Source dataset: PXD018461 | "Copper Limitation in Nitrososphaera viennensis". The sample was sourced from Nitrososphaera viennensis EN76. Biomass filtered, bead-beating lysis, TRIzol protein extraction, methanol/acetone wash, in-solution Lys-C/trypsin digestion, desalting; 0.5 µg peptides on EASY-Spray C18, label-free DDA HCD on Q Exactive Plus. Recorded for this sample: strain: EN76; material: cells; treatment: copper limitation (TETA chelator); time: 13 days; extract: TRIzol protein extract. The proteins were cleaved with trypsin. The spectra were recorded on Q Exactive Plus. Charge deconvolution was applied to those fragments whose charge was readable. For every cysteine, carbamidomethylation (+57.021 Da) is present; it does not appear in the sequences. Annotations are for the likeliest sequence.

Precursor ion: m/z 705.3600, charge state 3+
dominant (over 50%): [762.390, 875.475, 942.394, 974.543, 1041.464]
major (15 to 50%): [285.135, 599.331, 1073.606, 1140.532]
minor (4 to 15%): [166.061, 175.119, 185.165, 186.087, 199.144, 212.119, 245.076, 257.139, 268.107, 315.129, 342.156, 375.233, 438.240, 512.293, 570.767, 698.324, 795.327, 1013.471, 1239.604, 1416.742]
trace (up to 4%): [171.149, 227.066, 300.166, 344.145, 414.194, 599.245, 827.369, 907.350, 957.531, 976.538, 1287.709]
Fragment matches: 762.39 = y(6); 875.48 = y(7); 974.54 = y(8); 942.39 = b(8); 1041.46 = b(9); 285.14 = b(2); 599.33 = y(5); 1140.53 = b(10); 1073.61 = y(9); 698.32 = b(6); 512.29 = y(4); 1239.60 = b(11); 257.14 = a(2); 375.23 = y(3); 245.08 = ED internal; 315.13 = GQE internal; 186.09 = GQ internal; 1416.74 = y(12); 1013.47 = a(9); 570.77 = b(10)(2+); 438.24 = y(7)(2+); 342.16 = b(3); 199.14 = VV internal; 175.12 = y(1); 300.17 = y(5)(2+); 344.15 = VED internal; 1287.71 = y(11); 227.07 = ED-H2O internal; 827.37 = b(7); 171.15 = VV-CO internal
Call: FHGQEVEDVVVLYSHTVR (confidence 0.99)
Modified residues: none
Molecular formula: C95H144N26O29
Calculated monoisotopic mass: 2113.0593 Da
Intensity explained: 93%
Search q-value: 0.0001
From protein: Uncharacterized protein (NVIE_024610, A0A060HJI5)
Residues: 15-32
Species: Nitrososphaera viennensis
Residues the ladder does not order: F1-H2, Q4-V6, T16-V17